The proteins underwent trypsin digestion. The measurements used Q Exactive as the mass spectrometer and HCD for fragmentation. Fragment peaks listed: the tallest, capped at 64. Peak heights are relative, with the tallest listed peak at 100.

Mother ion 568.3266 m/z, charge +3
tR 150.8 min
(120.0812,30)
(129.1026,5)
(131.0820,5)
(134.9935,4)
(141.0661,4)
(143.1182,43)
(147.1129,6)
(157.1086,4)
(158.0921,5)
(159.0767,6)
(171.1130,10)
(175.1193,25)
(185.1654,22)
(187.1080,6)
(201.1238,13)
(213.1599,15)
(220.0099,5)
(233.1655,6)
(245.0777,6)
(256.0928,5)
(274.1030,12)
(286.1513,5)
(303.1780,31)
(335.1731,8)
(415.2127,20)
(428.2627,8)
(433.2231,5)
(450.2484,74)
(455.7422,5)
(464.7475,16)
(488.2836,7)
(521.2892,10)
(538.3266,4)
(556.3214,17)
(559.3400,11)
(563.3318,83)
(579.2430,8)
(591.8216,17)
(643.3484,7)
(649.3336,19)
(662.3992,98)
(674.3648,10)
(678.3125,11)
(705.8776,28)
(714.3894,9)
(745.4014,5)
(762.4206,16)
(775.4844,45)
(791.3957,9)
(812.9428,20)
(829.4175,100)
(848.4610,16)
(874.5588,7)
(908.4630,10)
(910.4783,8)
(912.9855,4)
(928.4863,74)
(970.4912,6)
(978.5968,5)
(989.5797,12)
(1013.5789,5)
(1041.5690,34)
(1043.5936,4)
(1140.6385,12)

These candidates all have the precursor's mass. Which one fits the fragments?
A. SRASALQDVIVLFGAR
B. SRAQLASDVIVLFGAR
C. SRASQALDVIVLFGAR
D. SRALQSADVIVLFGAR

It's D: SRALQSADVIVLFGAR. A count of matched b and y ions gives 17 for A, 18 for B, 17 for C and 20 for D.

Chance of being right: 0.99
Assignments: 175.1193 -> y(1) | 303.1780 -> y(3) | 450.2484 -> y(4) | 563.3318 -> y(5) | 662.3992 -> y(6) | 775.4844 -> y(7) | 874.5588 -> y(8) | 989.5797 -> y(9) | 158.0921 -> b(3)++ | 428.2627 -> b(4) | 556.3214 -> b(5) | 643.3484 -> b(6) | 714.3894 -> b(7) | 829.4175 -> b(8) | 415.2127 -> b(8)++ | 928.4863 -> b(9) | 464.7475 -> b(9)++ | 1041.5690 -> b(10) | 521.2892 -> b(10)++ | 1140.6385 -> b(11) | 157.1086 -> y(1)-H2O | 286.1513 -> y(3)-NH3 | 433.2231 -> y(4)-NH3 | 1043.5936 -> y(10)-NH3 | 910.4783 -> b(9)-H2O | 455.7422 -> b(9)-H2O++ | 1013.5789 -> a(10) | 131.0820 -> internal-SA-CO | 141.0661 -> internal-SA-H2O | 159.0767 -> internal-SA | 185.1654 -> internal-VI-CO | 213.1599 -> internal-VI | 256.0928 -> internal-SAD-H2O | 274.1030 -> internal-SAD | 120.0812 -> immonium F